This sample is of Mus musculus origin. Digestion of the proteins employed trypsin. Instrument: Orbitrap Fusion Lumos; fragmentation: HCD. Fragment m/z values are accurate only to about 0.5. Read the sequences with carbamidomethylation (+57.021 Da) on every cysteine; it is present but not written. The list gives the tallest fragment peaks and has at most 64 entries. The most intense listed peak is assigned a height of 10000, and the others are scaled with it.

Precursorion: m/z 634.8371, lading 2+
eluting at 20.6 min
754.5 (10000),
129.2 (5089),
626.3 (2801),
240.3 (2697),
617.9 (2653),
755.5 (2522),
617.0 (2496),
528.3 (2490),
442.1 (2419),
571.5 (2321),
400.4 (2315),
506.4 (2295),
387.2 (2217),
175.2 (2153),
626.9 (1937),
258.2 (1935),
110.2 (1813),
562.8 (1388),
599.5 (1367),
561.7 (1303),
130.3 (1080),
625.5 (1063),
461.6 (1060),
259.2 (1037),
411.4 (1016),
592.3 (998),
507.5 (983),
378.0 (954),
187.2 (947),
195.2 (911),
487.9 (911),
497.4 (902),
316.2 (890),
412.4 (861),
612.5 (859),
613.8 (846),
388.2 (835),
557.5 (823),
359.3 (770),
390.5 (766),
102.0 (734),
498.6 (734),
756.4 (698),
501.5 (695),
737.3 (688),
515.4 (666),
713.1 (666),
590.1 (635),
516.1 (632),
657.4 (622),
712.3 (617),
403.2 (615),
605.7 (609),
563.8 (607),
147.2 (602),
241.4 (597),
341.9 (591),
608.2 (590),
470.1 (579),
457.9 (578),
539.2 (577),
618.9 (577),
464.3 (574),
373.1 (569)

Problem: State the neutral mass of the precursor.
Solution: Computed: 1267.660 Da. Method: (m/z − 1.00728) × 2.

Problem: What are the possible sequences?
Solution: AGEEKPEKPQR
ID confidence: confident
Not ruled out: none close

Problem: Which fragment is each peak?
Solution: y1 at 175.2 | y3 at 400.4 | y4 at 528.3 | y5 at 657.4 | y6 at 754.5 | y6^2+ at 378.0 | y8^2+ at 506.4 | y10^2+ at 599.5 | b2 at 129.2 | b3 at 258.2 | b4 at 387.2 | b5 at 515.4 | b6 at 612.5 | a4 at 359.3 | b5-18 or y8-18^2+ at 497.4 | b4 iso1 at 388.2 | y6 iso1 at 755.5

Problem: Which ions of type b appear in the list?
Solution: b2, b3, b4, b5 and b6.